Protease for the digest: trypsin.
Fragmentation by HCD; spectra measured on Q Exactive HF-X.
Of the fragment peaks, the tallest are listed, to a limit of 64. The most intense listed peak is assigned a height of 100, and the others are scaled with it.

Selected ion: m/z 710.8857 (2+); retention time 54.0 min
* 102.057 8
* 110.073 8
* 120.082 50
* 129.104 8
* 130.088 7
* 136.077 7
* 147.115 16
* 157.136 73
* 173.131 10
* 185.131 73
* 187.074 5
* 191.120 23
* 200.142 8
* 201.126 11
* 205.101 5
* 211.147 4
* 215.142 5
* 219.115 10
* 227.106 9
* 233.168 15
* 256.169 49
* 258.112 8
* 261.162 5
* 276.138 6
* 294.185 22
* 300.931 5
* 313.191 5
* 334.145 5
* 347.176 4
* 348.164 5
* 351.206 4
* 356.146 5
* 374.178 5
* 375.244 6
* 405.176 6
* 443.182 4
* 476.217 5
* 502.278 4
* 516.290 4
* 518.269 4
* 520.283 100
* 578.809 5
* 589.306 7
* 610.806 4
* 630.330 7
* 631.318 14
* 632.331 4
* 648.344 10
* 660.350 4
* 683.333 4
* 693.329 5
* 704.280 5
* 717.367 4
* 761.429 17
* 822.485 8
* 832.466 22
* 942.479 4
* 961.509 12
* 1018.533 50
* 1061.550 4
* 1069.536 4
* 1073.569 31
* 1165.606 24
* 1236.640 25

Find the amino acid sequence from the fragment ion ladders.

A neutral mass of 1419.757 Da follows from the precursor at m/z 710.8857 with charge 2+.

Beginning at water plus a proton (19.018), read the y ions from the C-terminus:
y1 147.115: +128.097 = K
y2 294.185: +147.070 = F
y4 520.283: +226.098 = possibly E + P
y5 648.344: +128.061 = Q
y6 761.429: +113.085 = L/I
y7 832.466: +71.037 = A
y8 961.509: +129.043 = E
y9 1018.533: +57.024 = G
y10 1165.606: +147.073 = F
y11 1236.640: +71.034 = A
From the final y ion to the full peptide (MH+): 184.12 = possibly A + L/I

b series read N-terminus first; origin at a proton (1.007):
b2 185.131: +184.124 = possibly A + L/I
b3 256.169: +71.038 = A
b? 589.306: +333.137 = possibly F + W
b? 660.350: +71.044 = A

Combined: {184.124}AFGEALQ{226.098}FK. These steps give only the mass of each gap. L = Leu or Ile.

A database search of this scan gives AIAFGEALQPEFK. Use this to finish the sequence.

184.124: AI, 184.121 by calculation
226.098: PE, 226.095 by calculation
Whole peptide: calculated 1419.740 Da, measured 1419.757.

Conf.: confident
Annotation: y1 +K 147.115, y2 +F 294.185, y4 +PE 520.283, y5 +Q 648.344, y6 +L 761.429, y7 +A 832.466, y8 +E 961.509, y9 +G 1018.533, y10 +F 1165.606, y11 +A 1236.640, b2 +AI 185.131, b3 +A 256.169, b6 +FGE 589.306, b7 +A 660.350, y1-H2O 129.104, y1-NH3 130.088, y5-H2O 630.330, y5-NH3 631.318, a2 157.136, internal-GE 187.074, internal-AF-CO 191.120, internal-FG 205.101, internal-AF 219.115, internal-PE 227.106, internal-GEA 258.112, internal-AFG 276.138, internal-ALQ 313.191, internal-FGE 334.145, internal-PEF 374.178, immonium E 102.057, immonium F 120.082